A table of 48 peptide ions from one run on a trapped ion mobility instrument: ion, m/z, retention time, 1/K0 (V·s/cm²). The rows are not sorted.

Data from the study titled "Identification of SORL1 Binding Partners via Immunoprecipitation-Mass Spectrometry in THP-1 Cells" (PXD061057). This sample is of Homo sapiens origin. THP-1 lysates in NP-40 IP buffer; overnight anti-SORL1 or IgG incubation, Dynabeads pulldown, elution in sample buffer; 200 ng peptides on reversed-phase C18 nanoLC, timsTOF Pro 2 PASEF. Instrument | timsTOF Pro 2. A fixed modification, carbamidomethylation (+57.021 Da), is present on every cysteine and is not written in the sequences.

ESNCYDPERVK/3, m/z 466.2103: 17.1 min, 1/K0 0.752
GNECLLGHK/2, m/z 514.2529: 13.5 min, 1/K0 0.823
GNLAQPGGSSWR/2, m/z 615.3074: 26.6 min, 1/K0 0.882
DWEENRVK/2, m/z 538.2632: 17.3 min, 1/K0 0.842
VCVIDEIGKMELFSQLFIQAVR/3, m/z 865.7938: 70.0 min, 1/K0 0.966
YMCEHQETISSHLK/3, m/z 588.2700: 22.1 min, 1/K0 0.848
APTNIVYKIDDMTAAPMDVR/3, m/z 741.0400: 54.0 min, 1/K0 0.901
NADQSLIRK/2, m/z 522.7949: 13.6 min, 1/K0 0.837
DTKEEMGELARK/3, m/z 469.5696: 19.6 min, 1/K0 0.755
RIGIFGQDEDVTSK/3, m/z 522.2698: 35.4 min, 1/K0 0.754
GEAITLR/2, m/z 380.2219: 21.9 min, 1/K0 0.745
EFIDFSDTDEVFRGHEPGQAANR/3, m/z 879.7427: 50.8 min, 1/K0 0.991
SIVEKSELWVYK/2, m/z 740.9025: 41.9 min, 1/K0 1.026
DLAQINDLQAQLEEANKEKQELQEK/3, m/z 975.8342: 52.3 min, 1/K0 1.026
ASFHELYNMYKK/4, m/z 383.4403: 32.6 min, 1/K0 0.728
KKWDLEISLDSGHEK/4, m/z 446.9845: 34.2 min, 1/K0 0.765
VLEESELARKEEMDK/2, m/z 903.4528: 26.0 min, 1/K0 1.108
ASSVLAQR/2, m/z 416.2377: 13.9 min, 1/K0 0.761
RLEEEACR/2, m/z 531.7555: 9.9 min, 1/K0 0.835
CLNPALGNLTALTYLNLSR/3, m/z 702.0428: 66.2 min, 1/K0 0.987
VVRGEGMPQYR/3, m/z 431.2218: 19.8 min, 1/K0 0.729
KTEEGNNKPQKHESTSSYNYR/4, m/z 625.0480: 3.0 min, 1/K0 0.869
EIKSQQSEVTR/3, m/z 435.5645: 11.4 min, 1/K0 0.775
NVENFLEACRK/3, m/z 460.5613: 32.5 min, 1/K0 0.751
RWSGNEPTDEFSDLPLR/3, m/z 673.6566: 48.3 min, 1/K0 0.838
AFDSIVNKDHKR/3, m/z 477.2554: 14.7 min, 1/K0 0.770
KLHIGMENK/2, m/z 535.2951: 13.4 min, 1/K0 0.851
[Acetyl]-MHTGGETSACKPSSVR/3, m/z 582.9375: 18.4 min, 1/K0 0.837
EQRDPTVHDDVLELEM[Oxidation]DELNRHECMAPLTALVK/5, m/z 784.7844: 58.7 min, 1/K0 0.979
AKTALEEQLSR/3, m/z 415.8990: 22.1 min, 1/K0 0.731
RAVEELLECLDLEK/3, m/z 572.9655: 56.0 min, 1/K0 0.829
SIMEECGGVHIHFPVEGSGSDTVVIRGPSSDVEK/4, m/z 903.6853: 50.4 min, 1/K0 1.071
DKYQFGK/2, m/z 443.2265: 13.5 min, 1/K0 0.772
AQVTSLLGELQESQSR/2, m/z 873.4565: 52.1 min, 1/K0 1.065
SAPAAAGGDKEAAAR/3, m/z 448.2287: 10.7 min, 1/K0 0.756
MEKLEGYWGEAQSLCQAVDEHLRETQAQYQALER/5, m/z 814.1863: 64.7 min, 1/K0 0.983
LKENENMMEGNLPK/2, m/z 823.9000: 29.7 min, 1/K0 1.035
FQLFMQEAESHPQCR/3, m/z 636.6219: 41.1 min, 1/K0 0.883
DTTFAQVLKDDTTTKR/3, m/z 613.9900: 37.2 min, 1/K0 0.858
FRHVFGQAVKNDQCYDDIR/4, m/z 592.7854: 29.6 min, 1/K0 0.891
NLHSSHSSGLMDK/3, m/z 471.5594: 11.4 min, 1/K0 0.762
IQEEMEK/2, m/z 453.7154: 13.6 min, 1/K0 0.790
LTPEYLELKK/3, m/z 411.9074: 33.3 min, 1/K0 0.717
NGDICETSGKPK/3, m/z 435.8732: 10.5 min, 1/K0 0.752
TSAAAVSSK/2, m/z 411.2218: 1.0 min, 1/K0 0.725
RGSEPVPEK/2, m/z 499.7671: 3.1 min, 1/K0 0.814
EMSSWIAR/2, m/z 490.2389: 33.4 min, 1/K0 0.807
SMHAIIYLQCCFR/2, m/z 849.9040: 48.0 min, 1/K0 1.054